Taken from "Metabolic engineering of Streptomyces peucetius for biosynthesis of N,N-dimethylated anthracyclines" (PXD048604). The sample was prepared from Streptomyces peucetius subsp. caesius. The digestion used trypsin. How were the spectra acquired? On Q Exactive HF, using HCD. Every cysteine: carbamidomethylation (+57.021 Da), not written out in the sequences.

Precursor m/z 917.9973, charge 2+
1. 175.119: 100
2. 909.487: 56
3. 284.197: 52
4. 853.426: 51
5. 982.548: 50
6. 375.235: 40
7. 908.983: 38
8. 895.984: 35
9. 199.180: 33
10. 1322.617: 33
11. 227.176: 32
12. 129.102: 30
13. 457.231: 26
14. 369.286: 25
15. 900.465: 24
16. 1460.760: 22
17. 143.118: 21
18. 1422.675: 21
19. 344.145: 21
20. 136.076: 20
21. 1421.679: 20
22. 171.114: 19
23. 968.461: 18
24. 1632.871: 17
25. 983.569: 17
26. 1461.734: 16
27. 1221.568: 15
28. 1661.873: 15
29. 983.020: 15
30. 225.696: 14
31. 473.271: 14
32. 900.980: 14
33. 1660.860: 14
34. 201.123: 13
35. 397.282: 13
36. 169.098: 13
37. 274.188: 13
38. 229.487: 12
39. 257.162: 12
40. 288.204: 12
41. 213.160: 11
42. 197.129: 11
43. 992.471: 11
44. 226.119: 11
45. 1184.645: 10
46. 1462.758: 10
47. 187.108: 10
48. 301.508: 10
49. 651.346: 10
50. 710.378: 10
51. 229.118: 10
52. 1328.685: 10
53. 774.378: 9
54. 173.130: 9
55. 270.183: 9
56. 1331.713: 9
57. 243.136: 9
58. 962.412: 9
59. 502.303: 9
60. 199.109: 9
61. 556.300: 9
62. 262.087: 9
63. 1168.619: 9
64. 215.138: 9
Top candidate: LLGIVTNRDMAFETVR
How sure: 99%
Calculated mass: 1833.9771 Da
Error: +1.6 ppm
Source protein: Inosine-5'-monophosphate dehydrogenase (guaB, A0ABY6IA49)
Protein positions: 137-152
Neutral mass: 1833.980 Da
Order taken from the database: V5-D9, M10-A11
Explained peaks: 175.119: y1, 909.487: prec-NH3^2+, 284.197: b3, 853.426: y7, 375.235: y3, 908.983: prec-H2O^2+, 199.180: a2, 1322.617: y11-NH3, 227.176: b2, 369.286: a4, 1460.760: b13, 143.118: int(LG-CO), 1422.675: y12-NH3 isotope, 1421.679: y12-NH3, 171.114: int(LG), 1632.871: a15, 1221.568: y10-NH3, 1661.873: b15 isotope, 1660.860: b15, 201.123: int(VT), 397.282: b4, 274.188: y2, 257.162: y2-NH3, 213.160: int(IV), 1184.645: b11, 651.346: y5, 173.130: int(VT-CO), 270.183: int(GIV), 1331.713: b12